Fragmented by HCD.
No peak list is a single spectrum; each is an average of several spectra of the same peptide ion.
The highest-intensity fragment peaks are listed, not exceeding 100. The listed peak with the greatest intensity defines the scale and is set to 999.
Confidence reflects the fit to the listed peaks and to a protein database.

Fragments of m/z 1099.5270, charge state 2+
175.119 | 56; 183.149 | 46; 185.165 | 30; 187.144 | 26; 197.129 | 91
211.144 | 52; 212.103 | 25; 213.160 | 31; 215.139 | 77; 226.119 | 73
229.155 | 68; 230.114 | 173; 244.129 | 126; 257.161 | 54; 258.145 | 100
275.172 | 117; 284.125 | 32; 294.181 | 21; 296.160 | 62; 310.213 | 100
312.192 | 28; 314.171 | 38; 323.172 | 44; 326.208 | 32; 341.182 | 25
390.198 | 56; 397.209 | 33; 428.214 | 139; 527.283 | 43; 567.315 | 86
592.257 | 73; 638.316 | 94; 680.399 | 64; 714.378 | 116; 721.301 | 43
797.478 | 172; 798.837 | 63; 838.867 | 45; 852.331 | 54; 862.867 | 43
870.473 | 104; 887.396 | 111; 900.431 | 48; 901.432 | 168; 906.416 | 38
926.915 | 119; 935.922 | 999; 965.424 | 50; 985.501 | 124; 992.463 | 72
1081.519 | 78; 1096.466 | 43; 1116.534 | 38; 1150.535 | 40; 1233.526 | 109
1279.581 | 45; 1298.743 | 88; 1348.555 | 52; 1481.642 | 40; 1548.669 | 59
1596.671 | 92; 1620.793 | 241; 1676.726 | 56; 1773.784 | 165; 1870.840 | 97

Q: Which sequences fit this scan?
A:
1) LTLPPGATVDHMLMESDDQK [99%]

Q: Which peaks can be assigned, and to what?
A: 183.149 -> int LP-CO; 187.144 -> a2; 197.129 -> b2-H2O; 211.144 -> int LP; 212.103 -> int GAT-H2O; 215.139 -> b2; 226.119 -> int PGA; 230.114 -> int GAT; 257.161 -> y2-H2O; 258.145 -> y2-NH3; 275.172 -> y2; 294.181 -> int TLP-H2O; 310.213 -> b3-H2O; 312.192 -> int TLP; 323.172 -> int PPGA; 390.198 -> y3; 592.257 -> y5; 721.301 -> y6; 838.867 -> y15^2+; 887.396 -> y16^2+; 926.915 -> y17-H2O^2+; 935.922 -> y17^2+; 965.424 -> y8; 992.463 -> y18^2+; 1096.466 -> y9; 1233.526 -> y10; 1348.555 -> y11; 1548.669 -> y13; 1676.726 -> y15; 1773.784 -> y16; 1870.840 -> y17

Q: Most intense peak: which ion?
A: mz=935.922; ion=y17^2+; description=the last 17 residues (PPGATVDHMLMESDDQK), charge 2+

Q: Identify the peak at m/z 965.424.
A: Assignment for m/z 965.424: y8, i.e. the last 8 residues (LMESDDQK), charge 1+.

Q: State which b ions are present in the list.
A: b2.

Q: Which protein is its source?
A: DNA topoisomerase 4 subunit A (parC, P0AFI2), residues 574 to 593.